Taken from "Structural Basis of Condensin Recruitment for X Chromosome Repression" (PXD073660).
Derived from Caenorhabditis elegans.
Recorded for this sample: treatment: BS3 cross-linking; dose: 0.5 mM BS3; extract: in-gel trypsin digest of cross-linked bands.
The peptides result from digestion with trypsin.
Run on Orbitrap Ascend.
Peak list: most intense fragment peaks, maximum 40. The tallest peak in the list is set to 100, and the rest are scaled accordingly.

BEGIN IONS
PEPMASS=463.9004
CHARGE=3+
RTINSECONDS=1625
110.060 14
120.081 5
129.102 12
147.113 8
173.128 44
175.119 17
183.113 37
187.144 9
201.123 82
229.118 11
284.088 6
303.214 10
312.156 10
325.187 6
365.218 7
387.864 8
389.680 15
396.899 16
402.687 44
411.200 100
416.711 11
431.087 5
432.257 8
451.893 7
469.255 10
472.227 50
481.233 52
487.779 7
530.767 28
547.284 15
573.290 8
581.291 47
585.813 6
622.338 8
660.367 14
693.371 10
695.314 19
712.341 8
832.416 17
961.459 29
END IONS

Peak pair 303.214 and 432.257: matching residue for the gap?
They sit 129.043 apart, and that matches glutamate (E) (residue mass 129.043).

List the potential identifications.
{"EVTVED(+57.02)LDEKR": "probable"}

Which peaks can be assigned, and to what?
- y(1), 175.119
- y(2), 303.214
- y(3), 432.257
- y(4), 547.284
- y(5), 660.367
- y(6), 832.416
- y(6) 2+, 416.711
- y(7), 961.459
- y(7) 2+, 481.233
- y(8) 2+, 530.767
- y(9) 2+, 581.291
- y(9) 3+, 387.864
- b(2), 229.118
- y(7)-H2O 2+, 472.227
- b(3)-H2O, 312.156
- a(2), 201.123